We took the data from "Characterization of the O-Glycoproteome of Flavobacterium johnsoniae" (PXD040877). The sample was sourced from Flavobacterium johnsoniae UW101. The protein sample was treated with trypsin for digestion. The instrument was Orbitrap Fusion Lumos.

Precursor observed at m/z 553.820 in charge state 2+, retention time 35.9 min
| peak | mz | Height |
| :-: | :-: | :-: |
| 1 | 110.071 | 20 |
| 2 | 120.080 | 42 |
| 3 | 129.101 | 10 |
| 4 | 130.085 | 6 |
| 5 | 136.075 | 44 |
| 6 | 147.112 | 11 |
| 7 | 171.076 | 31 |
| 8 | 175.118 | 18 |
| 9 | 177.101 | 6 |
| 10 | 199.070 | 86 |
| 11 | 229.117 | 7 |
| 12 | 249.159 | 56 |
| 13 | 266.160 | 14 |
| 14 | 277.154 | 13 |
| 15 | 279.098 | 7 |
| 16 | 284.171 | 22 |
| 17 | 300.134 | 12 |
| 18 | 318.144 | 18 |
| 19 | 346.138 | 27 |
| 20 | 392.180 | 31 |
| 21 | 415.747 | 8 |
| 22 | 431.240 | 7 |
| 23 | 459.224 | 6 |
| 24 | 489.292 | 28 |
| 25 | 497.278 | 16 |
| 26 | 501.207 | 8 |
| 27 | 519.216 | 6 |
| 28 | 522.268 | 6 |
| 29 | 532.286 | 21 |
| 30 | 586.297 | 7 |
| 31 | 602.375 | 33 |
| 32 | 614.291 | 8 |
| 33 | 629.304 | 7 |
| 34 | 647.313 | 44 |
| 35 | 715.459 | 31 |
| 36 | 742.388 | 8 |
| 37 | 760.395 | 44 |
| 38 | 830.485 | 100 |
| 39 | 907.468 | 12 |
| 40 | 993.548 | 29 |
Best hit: LYDLIWKR - 99%
Formula: C54H83N13O12
Explained intensity: 46%
Source protein: DNA topoisomerase 1 (topA, A5FIU3)
Organism: Flavobacterium johnsoniae
Measured neutral mass: 1105.625 Da
Residues whose order the peaks leave open: W6-K7
Interpreted peaks: y1 +R 175.118, y3 +WK 489.292, y4 +I 602.375, y5 +L 715.459, y6 +D 830.485, y6²⁺ 415.747, y7 +Y 993.548, y7²⁺ 497.278, b2 +LY 277.154, b3 +D 392.180, a2 249.159, int. DL 229.117, int. YD 279.098, Imm-Y 136.075